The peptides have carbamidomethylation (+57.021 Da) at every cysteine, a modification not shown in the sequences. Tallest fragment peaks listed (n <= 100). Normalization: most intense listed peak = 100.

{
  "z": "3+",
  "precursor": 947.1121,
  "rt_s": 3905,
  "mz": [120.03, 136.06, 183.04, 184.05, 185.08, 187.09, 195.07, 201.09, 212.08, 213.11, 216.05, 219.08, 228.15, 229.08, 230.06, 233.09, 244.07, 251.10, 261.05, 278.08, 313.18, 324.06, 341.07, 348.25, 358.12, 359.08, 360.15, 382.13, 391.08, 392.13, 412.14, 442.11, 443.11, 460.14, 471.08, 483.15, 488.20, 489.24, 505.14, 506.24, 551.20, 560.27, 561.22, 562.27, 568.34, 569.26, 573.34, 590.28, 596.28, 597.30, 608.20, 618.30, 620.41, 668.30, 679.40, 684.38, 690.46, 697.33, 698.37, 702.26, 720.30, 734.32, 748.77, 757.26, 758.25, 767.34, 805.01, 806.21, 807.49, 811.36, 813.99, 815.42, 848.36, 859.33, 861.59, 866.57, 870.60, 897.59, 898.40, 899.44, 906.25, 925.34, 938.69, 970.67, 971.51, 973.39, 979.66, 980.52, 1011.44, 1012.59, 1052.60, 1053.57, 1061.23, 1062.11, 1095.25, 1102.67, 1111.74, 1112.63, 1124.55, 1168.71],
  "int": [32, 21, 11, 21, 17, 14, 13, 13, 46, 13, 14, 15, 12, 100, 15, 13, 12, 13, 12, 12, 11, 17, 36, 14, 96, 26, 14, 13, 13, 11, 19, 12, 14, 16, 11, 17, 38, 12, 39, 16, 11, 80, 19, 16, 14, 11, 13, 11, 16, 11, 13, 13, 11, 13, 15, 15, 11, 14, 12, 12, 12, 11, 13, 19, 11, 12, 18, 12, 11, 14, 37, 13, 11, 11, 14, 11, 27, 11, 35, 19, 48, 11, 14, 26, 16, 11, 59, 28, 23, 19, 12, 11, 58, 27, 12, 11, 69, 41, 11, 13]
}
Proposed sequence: NNEFLTYFAIDSQGDLLSNHPDNSK
Confidence: firm
Formula: C124H183N33O44
Precursor error: +1.7 ppm
Bonds covered: 17 of 24
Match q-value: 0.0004
From protein: Methylenetetrahydrofolate reductase 2 (MET13, P53128)
Residues: 490-514
Organism: Saccharomyces cerevisiae
Observed mass: 2838.314 Da
Order not shown by the fragments: D11-G14, P21-D22, N23-K25
Peak identities:
ion	m/z
immonium F	120.03
immonium Y	136.06
a2+	201.09
b2-NH3+	212.08
b2+	229.08
b3-NH3+	341.07
y3+	348.25
b3+	358.12
b3+ isotope	359.08
b4-NH3+	488.20
b4-NH3+ isotope	489.24
b4+	505.14
b4+ isotope	506.24
y5+	560.27
y5+ isotope	561.22
a5+	590.28
b5+	618.30
y11++	620.41
y6+	697.33
b6-NH3+	702.26
y7+	811.36
y15++	813.99
y16++	870.60
y8+	898.40
y8+ isotope	899.44
y17++	906.25
y18++	979.66
y9+	1011.44
y19++	1061.23
y20++	1111.74
y10+	1124.55

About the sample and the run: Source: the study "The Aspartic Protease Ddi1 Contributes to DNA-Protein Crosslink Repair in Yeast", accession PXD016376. Origin (species): Saccharomyces cerevisiae. Conditions of this sample: material: chromatin fraction. Protein cleavage by trypsin. Instrument = Orbitrap Fusion; fragmentation = HCD. Fragment tolerance: 0.5 m/z.